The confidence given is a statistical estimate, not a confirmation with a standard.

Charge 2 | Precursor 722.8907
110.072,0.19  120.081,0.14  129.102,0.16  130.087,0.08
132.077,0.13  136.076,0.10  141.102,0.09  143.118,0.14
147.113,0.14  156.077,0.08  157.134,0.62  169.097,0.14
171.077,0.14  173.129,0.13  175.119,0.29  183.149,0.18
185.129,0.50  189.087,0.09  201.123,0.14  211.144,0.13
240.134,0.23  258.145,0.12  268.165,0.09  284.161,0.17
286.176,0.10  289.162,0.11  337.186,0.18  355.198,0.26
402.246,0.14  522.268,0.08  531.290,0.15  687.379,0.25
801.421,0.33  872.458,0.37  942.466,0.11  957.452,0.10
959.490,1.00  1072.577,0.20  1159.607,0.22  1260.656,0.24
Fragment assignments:
y1 +R: 175.119
y2 +N: 289.162
y3 +I: 402.246
y4 +E: 531.290
y6 +GV: 687.379
y7 +N: 801.421
y8 +A: 872.458
y9 +S: 959.490
y10 +L: 1072.577
y11 +S: 1159.607
y12 +T: 1260.656
b2 +AI: 185.129
b3 +T: 286.176
y9-NH3: 942.466
b3-H2O: 268.165
b4-H2O: 355.198
a2: 157.134
TS-H2O internal: 171.077
SL-CO internal: 173.129
TS internal: 189.087
SL internal: 201.123
Peptide call: AITSLSANGVEINR [very high]
Chemical formula: C60H105N19O22
Calculated mass: 1443.7682 Da
Precursor mass error: -0.9 ppm
Backbone bonds with an ion: 11 of 13

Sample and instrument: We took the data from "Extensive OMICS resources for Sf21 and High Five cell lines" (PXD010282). Organisms in this study: Spodoptera frugiperda and Trichoplusia ni. Sample details: strain: Sf21; material: cells; extract: tryptic peptides, high pH reversed-phase prefractionated; method: MaxQuant Andromeda peak list, HCD FTMS. The proteins were cleaved with trypsin. The peak lists were processed by MaxQuant, which moves fragments of known charge to their 1+ m/z.